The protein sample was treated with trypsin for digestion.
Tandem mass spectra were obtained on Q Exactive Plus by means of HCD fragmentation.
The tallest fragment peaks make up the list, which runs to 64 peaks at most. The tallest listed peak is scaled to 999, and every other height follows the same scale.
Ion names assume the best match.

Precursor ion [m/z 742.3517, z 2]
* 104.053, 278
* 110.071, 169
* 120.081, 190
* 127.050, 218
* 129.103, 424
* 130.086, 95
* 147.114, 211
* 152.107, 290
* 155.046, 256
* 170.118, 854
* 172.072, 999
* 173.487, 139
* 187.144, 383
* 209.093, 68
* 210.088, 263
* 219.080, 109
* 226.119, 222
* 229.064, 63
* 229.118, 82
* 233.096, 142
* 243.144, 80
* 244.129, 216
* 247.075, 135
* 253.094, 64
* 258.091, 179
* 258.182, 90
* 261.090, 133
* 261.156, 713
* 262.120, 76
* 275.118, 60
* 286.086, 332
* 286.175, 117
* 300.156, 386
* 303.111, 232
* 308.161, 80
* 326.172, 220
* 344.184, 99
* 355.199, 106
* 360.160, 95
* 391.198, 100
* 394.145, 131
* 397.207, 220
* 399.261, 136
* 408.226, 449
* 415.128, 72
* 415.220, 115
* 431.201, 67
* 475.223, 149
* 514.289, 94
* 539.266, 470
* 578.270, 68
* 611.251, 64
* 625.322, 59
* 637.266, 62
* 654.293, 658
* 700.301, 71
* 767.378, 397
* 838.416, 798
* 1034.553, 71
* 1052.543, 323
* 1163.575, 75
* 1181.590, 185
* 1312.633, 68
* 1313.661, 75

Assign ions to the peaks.
M immonium (104.053) | F immonium (120.081) | y1-H2O (129.103) | y1-NH3 (130.086) | y1 (147.114) | b2-NH3 (155.046) | b2 (172.072) | int(DM-CO) (219.080) | int(ID) (229.118) | int(ME-CO) (233.096) | y2-H2O (243.144) | y2-NH3 (244.129) | int(DM) (247.075) | int(K(hib)A-CO) (258.182) | int(ME) (261.090) | y2 (261.156) | int(FN) (262.120) | a3 (275.118) | b3-NH3 (286.086) | int(K(hib)A) (286.175) | int(AID) (300.156) | b3 (303.111) | int(EK(hib)-H2O) (326.172) | int(EK(hib)) (344.184) | int(IDM) (360.160) | y3-NH3 (391.198) | int(DMF) (394.145) | int(EK(hib)A-H2O) (397.207) | int(K(hib)AI) (399.261) | y3 (408.226) | b4-NH3 (415.128) | int(EK(hib)A) (415.220) | int(MEK(hib)) (475.223) | int(K(hib)AID) (514.289) | y4 (539.266) | y5-NH3 (637.266) | y5 (654.293) | b6-NH3 (700.301) | y6 (767.378) | y7 (838.416) | y8 (1052.543) | y9-H2O (1163.575) | y9 (1181.590) | y10 (1312.633)

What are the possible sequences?
GNMEK(hib)AIDMFNK - 90%

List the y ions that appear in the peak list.
y1, y2, y3, y4, y5, y6, y7, y8, y9 and y10.